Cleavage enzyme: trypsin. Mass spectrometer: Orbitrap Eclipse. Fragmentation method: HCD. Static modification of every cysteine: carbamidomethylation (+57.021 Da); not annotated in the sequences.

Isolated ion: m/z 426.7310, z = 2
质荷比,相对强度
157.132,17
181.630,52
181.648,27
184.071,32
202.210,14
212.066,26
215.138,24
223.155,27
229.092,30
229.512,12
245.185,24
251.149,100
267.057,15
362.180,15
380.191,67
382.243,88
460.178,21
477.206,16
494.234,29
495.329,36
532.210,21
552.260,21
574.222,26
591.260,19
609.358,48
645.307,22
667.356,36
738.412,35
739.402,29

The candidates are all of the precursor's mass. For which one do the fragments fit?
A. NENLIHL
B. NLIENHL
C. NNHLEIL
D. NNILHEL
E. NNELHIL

Answer: E

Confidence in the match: firm, 99%
Fragment assignments:
m/z 382.243: y3
m/z 380.191: int. ELH
m/z 495.329: y4
m/z 738.412: y6
m/z 229.092: b2
m/z 494.234: int. NELH
m/z 212.066: b2-NH3
m/z 245.185: y2
m/z 362.180: int. ELH-H2O